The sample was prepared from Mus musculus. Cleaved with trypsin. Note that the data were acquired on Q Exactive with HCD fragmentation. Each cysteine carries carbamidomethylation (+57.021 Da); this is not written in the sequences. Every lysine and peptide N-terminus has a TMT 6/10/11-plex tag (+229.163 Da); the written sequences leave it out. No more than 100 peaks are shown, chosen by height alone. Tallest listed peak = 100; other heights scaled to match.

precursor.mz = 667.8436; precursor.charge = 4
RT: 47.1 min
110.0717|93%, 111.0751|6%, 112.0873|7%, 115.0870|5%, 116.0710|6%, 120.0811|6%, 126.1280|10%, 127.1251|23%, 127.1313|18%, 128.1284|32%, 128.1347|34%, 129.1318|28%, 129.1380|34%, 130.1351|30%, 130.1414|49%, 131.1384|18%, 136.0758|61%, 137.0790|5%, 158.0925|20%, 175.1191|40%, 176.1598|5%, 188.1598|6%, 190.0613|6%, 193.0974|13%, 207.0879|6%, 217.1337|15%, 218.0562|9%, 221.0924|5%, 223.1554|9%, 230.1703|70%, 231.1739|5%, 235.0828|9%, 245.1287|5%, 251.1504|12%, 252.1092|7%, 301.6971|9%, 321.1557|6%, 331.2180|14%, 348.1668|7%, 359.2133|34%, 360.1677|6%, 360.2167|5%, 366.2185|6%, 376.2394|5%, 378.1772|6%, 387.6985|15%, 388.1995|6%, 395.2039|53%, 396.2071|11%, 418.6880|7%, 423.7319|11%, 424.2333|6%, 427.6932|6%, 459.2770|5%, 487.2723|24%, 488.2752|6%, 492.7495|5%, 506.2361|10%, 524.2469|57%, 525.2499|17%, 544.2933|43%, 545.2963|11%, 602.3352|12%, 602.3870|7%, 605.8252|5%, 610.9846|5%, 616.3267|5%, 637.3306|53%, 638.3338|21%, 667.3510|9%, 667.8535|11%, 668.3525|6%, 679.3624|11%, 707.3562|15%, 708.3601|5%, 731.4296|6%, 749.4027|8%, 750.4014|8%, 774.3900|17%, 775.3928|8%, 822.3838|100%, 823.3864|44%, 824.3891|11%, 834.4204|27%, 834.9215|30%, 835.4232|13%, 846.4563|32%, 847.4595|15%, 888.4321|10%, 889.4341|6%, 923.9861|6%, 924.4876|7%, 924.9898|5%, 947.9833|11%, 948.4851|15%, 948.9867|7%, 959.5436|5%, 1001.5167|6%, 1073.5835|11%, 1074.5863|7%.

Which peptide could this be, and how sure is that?
EQGYDPFKEDLNHLEGYR
ID confidence: confident
Alternative assignments: n/a

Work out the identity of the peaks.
{"110.0717": "immonium H", "111.0751": "immonium H isotope", "112.0873": "immonium R-NH3", "120.0811": "immonium F", "126.1280": "reporter ion", "127.1251": "reporter ion", "127.1313": "reporter ion", "128.1284": "reporter ion", "128.1347": "reporter ion", "129.1318": "reporter ion", "129.1380": "reporter ion", "130.1351": "reporter ion", "130.1414": "reporter ion", "131.1384": "reporter ion", "136.0758": "immonium Y", "137.0790": "immonium Y isotope", "158.0925": "y1-NH3", "175.1191": "y1", "193.0974": "internal GY-CO", "217.1337": "internal PF-CO", "221.0924": "internal GY", "223.1554": "internal HL-CO", "230.1703": "cleaved tag", "231.1739": "cleaved tag isotope", "245.1287": "internal PF", "251.1504": "internal HL", "252.1092": "internal NH", "321.1557": "y2-NH3", "331.2180": "a1", "359.2133": "b1", "360.2167": "b1 isotope", "378.1772": "y3-NH3", "387.6985": "y6²⁺", "388.1995": "y6²⁺ isotope", "395.2039": "y3", "396.2071": "y3 isotope", "459.2770": "a2", "487.2723": "b2", "488.2752": "b2 isotope", "492.7495": "y8-NH3²⁺", "506.2361": "y4-H2O", "524.2469": "y4", "525.2499": "y4 isotope", "544.2933": "b3", "545.2963": "b3 isotope", "602.3352": "internal KED", "602.3870": "internal PFK", "616.3267": "y13³⁺", "637.3306": "y5", "638.3338": "y5 isotope", "679.3624": "a4", "707.3562": "b4", "708.3601": "b4 isotope", "731.4296": "internal PFKE", "749.4027": "internal FKED", "774.3900": "y6", "775.3928": "y6 isotope", "822.3838": "b5", "823.3864": "b5 isotope", "824.3891": "b5 2nd isotope", "834.4204": "b10²⁺", "834.9215": "b10²⁺ isotope", "835.4232": "b10²⁺ 2nd isotope", "846.4563": "internal PFKED", "847.4595": "internal PFKED isotope", "888.4321": "y7", "889.4341": "y7 isotope", "923.9861": "y13²⁺", "924.4876": "y13²⁺ isotope", "924.9898": "y13²⁺ 2nd isotope", "947.9833": "b12²⁺", "948.4851": "b12²⁺ isotope", "948.9867": "b12²⁺ 2nd isotope", "959.5436": "internal PFKEDL", "1001.5167": "y8"}

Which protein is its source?
Nucleotide triphosphate diphosphatase NUDT15 (Nudt15, Q8BG93), residues 142 to 159.